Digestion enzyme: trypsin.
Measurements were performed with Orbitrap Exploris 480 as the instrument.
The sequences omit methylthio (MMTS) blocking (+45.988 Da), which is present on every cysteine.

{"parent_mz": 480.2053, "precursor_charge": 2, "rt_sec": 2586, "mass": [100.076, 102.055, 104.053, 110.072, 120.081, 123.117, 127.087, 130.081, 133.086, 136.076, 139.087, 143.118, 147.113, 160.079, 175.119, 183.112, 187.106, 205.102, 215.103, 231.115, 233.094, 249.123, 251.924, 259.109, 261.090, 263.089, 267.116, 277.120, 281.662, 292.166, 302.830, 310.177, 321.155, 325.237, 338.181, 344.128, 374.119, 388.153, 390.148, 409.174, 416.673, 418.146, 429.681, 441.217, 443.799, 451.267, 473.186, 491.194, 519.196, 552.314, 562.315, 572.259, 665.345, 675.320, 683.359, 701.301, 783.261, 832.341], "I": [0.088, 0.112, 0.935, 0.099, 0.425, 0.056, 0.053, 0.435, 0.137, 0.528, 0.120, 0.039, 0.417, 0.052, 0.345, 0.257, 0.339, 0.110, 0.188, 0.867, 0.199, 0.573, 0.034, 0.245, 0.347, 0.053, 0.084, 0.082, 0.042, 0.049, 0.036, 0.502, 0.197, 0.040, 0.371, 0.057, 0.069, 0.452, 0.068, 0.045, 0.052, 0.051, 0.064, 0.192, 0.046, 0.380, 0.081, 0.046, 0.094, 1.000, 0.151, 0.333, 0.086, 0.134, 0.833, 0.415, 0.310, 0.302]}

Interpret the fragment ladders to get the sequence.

The neutral mass is 958.396 Da for the 2+ precursor at m/z 480.2053.

y ions read from the C-terminal end; the starting point is water plus a proton (19.018):
y1 147.113: +128.095 = K
y2 310.177: +163.064 = Y
y3 441.217: +131.040 = M
y4 572.259: +131.042 = M
y5 701.301: +129.042 = E
y6 832.341: +131.040 = M
Whole peptide (MH+) minus the last y ion: 127.06 = T with the terminal +26.02

b ladder, read from the N-terminal end, beginning with a proton (1.007):
b2 259.109: +258.102 = tentatively E + E
b3 388.153: +129.044 = E
b4 519.196: +131.043 = M
From: last b ion; to: whole peptide (MH+ - H2O); difference: 422.20 = an unread stretch

Match: [Delta:H(2)C(2)]-TMEMMYK, calculated mass 958.396 Da.

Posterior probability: 0.90
Marked peaks: {"y1": 147.113, "y2": 310.177, "y3": 441.217, "y4": 572.259, "y5": 701.301, "y6": 832.341, "y6++": 416.673, "b2": 259.109, "b3": 388.153, "b4": 519.196, "y2-H2O": 292.166, "a1": 100.076, "a2": 231.115, "imm(E)": 102.055, "imm(M)": 104.053, "imm(Y)": 136.076}